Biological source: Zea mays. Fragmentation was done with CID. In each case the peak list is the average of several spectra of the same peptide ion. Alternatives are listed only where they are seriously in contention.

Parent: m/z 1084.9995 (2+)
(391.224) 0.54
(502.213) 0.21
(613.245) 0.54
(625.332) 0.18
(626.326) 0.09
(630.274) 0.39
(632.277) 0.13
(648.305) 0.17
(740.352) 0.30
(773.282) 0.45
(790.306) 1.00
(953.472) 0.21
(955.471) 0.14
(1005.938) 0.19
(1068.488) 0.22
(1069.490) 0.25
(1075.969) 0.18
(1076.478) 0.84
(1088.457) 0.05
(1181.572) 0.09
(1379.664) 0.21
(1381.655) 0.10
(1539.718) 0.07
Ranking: {"GTGTANQC[+57.0215]PTIDGGVDSFPFK": "99%"}
Calculated mass: 2167.9844 Da; Matched intensity: 91%; Bond coverage: 10 of 20
Assignments: y3 = 391.224; y5 = 625.332; y6 = 740.352; y9 = 953.472; y10 = 1068.488; y11 = 1181.572; y13 = 1379.664; y14 = 1539.718; y19 2+ = 1005.938; b6 = 502.213; b7 = 630.274; b8 = 790.306; b7-NH3 = 613.245; b8-NH3 = 773.282; prec-H2O 2+ = 1075.969; prec-NH3 2+ = 1076.478; y5 isotope = 626.326; y10 isotope = 1069.490